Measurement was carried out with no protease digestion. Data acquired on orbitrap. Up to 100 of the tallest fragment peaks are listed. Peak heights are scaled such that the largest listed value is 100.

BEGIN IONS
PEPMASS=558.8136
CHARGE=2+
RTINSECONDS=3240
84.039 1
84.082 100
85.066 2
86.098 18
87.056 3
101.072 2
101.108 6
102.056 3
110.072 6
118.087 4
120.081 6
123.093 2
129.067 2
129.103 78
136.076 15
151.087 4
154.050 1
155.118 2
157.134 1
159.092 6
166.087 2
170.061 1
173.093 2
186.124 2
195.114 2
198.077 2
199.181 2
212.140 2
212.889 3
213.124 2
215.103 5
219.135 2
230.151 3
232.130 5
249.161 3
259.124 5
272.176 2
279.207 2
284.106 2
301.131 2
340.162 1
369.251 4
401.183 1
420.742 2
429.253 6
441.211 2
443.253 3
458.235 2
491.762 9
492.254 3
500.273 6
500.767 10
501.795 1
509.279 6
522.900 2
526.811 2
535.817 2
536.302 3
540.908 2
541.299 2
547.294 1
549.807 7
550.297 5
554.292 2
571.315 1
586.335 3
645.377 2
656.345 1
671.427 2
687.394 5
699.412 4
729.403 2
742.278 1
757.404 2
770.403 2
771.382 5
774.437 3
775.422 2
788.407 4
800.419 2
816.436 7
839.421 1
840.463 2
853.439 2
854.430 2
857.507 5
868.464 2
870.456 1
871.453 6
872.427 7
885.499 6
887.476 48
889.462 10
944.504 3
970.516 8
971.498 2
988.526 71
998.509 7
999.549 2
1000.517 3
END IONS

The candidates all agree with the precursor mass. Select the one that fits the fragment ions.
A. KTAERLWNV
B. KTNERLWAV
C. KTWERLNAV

Choice A, KTAERLWNV. Count the b and y ions that match: 13 for A, 6 for B and 6 for C.

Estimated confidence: 99%
Explained peaks:
| m/z | ion |
|---|---|
| 84.08 | immonium K-NH3 |
| 86.10 | immonium L/I |
| 87.06 | immonium N |
| 101.11 | a1 |
| 102.06 | immonium E |
| 118.09 | y1 |
| 159.09 | immonium W |
| 212.14 | b2-H2O |
| 213.12 | b2-NH3 |
| 215.10 | y2-NH3 |
| 230.15 | b2 |
| 232.13 | y2 |
| 401.18 | y3-NH3 |
| 443.25 | b7++ |
| 458.24 | TAER internal |
| 491.76 | b8-NH3++ |
| 500.27 | b8++ |
| 549.81 | precursor-H2O++ |
| 550.30 | precursor-NH3++ |
| 586.34 | b5 |
| 671.43 | a6 |
| 687.39 | y5 |
| 699.41 | b6 |
| 816.44 | y6 |
| 857.51 | a7 |
| 868.46 | b7-NH3 |
| 870.46 | y7-NH3 |
| 885.50 | b7 |
| 887.48 | y7 |
| 970.52 | y8-H2O |
| 971.50 | y8-NH3 |
| 988.53 | y8 |
| 999.55 | b8 |